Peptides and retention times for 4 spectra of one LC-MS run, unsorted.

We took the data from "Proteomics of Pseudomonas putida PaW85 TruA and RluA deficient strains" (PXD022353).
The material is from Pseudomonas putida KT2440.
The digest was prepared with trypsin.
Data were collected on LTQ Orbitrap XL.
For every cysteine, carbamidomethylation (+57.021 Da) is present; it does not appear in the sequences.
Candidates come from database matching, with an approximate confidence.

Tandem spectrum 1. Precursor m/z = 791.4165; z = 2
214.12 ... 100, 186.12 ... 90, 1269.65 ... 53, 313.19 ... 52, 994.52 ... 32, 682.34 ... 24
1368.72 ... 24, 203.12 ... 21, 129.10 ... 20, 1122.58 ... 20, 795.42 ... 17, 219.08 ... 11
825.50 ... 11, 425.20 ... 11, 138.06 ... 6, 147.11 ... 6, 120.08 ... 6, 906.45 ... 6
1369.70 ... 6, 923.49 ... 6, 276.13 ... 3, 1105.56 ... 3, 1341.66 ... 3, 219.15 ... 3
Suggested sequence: NVVFQAQLGTVYDK - secure, 99%
Annotation: 214.12 = b2, 186.12 = a2, 1269.65 = y11, 313.19 = b3, 994.52 = y9, 682.34 = y6, 1368.72 = y12, 129.10 = y1-H2O, 1122.58 = y10, 795.42 = y7, 425.20 = y3, 147.11 = y1, 120.08 = imm(F), 906.45 = y8-NH3, 923.49 = y8, 276.13 = int(FQ), 1105.56 = y10-NH3
RT (min): 149.5

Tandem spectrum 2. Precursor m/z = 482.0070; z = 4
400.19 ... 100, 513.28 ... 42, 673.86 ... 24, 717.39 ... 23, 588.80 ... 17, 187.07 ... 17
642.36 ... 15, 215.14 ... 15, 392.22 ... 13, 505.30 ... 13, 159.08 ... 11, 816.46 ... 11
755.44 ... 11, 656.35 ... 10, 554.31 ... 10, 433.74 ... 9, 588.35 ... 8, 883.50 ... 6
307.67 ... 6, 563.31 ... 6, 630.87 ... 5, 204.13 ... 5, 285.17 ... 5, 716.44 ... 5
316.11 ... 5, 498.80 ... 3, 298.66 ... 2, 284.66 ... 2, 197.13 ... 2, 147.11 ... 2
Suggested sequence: RQDLTGEEIQLHLSTGK - probable, 95%
Annotation: 400.19 = b3, 513.28 = b4, 187.07 = int(GE), 642.36 = y6, 215.14 = int(LT), 392.22 = y4, 505.30 = y5, 159.08 = int(TG), 755.44 = y7, 656.35 = y12 2+, 554.31 = y10-H2O 2+, 433.74 = y8-NH3 2+, 883.50 = y8, 307.67 = b5 2+, 563.31 = y10 2+, 204.13 = y2, 285.17 = b2, 316.11 = int(GEE), 498.80 = y9 2+, 298.66 = b5-H2O 2+, 197.13 = int(LT-H2O), 147.11 = y1
RT (min): 118.4

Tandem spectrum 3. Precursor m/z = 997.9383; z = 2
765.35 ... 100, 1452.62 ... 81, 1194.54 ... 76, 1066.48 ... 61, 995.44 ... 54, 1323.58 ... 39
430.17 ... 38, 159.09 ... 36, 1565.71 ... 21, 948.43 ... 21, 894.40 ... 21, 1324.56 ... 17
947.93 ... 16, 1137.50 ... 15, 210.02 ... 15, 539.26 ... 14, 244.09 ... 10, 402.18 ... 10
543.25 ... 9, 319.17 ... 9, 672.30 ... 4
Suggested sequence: GGEWIEEGAATEPEGYSGR - secure, 99%
Annotation: 765.35 = y7, 1452.62 = y14, 1194.54 = y12, 1066.48 = y10, 995.44 = y9, 1323.58 = y13, 430.17 = b4, 159.09 = imm(W), 1565.71 = y15, 894.40 = y8, 539.26 = y5, 244.09 = b3, 402.18 = a4, 543.25 = b5, 319.17 = y3, 672.30 = b6
RT (min): 127.0

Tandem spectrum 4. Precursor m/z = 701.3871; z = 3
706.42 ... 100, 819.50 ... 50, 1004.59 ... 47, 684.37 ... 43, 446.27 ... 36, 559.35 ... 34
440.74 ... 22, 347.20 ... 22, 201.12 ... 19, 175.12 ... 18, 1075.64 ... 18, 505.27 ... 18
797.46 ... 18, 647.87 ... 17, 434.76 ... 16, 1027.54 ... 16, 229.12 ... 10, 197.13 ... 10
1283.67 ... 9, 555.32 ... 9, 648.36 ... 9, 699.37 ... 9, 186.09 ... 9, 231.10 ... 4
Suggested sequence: SRTPIELTEAGQLFLVTAR - probable, 90%
Annotation: 706.42 = y6, 819.50 = y7, 1004.59 = y9, 684.37 = b6, 446.27 = y4, 559.35 = y5, 440.74 = b8-H2O 2+, 347.20 = y3, 201.12 = int(VT), 175.12 = y1, 1075.64 = y10, 505.27 = b9-H2O 2+, 797.46 = b7, 1027.54 = b9, 1283.67 = b12, 555.32 = b5, 186.09 = int(GQ), 231.10 = int(TE)
RT (min): 203.7